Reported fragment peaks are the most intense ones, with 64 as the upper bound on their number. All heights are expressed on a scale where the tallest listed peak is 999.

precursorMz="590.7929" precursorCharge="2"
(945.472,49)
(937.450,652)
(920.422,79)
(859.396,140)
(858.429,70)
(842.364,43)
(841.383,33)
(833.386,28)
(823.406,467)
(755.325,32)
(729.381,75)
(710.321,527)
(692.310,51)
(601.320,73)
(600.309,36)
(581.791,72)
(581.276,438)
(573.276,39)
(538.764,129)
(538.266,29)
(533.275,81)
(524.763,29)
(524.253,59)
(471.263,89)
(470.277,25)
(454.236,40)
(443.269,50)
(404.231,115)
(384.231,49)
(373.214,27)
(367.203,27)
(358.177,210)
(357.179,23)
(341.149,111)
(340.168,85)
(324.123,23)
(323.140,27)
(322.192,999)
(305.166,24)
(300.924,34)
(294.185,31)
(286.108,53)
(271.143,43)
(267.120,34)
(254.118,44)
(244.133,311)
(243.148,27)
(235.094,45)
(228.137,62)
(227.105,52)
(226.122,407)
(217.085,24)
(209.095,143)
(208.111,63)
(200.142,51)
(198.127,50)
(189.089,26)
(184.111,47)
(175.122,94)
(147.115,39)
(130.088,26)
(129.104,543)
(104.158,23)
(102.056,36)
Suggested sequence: DKNLEGSDFR
How sure: firm
Formula: C49H77N15O19; Theoretical neutral mass: 1179.5520 Da; Error: +16.3 ppm; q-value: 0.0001; Measured neutral mass: 1179.571 Da; Stretches of unproven order: S7-D8
Annotated peaks: 102.056 imm. E; 175.122 y1; 200.142 internal NL-CO; 226.122 b2-H2O; 227.105 b2-NH3; 228.137 internal NL; 243.148 internal KN; 244.133 b2; 305.166 y2-NH3; 322.192 y2; 340.168 b3-H2O; 341.149 b3-NH3; 357.179 internal NLE; 358.177 b3; 443.269 a4; 454.236 b4-NH3; 471.263 b4; 524.253 y4; 524.763 y9-NH3^2; 533.275 y9^2; 581.276 y5; 581.791 precursor-H2O^2; 600.309 b5; 692.310 y6-H2O; 710.321 y6; 823.406 y7; 841.383 b8-H2O; 842.364 b8-NH3; 859.396 b8; 920.422 y8-NH3; 937.450 y8

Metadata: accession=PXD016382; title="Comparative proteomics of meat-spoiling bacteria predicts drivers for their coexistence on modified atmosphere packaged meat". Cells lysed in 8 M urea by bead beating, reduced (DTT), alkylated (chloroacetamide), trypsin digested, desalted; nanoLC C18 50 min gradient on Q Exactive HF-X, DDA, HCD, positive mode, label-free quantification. Recorded for this sample: material: bacterial cells; medium: meat simulation medium; time: exponential growth phase. The enzyme used for digestion was trypsin. Acquired on Q Exactive HF-X with HCD.